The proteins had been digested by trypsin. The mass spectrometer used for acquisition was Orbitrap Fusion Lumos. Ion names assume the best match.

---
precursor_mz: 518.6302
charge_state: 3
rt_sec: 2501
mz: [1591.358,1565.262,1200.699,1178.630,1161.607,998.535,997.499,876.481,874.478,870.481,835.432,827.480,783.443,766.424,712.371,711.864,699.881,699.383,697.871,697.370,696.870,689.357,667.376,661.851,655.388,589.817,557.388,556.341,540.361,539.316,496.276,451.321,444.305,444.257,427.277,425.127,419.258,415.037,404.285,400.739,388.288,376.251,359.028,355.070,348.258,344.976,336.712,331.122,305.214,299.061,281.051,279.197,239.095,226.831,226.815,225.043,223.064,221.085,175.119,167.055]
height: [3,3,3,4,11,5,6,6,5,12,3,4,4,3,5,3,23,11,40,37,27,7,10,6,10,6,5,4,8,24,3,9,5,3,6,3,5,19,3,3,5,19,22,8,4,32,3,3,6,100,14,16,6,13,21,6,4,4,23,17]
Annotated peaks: 175.119 is y1 +R; 444.305 is y3 +IR; 557.388 is y4 +I; 279.197 is y4^2+; 336.712 is y5^2+ +D; 400.739 is y6^2+ +Q; 444.257 is y7^2+ +S; 1178.630 is y9 +YQ; 589.817 is y9^2+; 376.251 is b1 +[+304.2071]-A; 539.316 is b2 +Y; 667.376 is b3 +Q; 997.499 is b6 +SQD; 427.277 is y3-NH3; 540.361 is y4-NH3; 655.388 is y5-NH3; 783.443 is y6-NH3; 870.481 is y7-NH3; 998.535 is y8-NH3; 1161.607 is y9-NH3; 348.258 is a1; 305.214 is intact tag
Ranking:
1) [+304.2071]-AYQSQDIIRR 99%
Modifications: a TMTpro tag on the N-terminus; Share of listed intensity explained: 28%; Backbone bonds with an ion: 8 of 9; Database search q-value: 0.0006; Precursor neutral mass: 1552.869 Da; Residues whose order the peaks leave open: I8-R9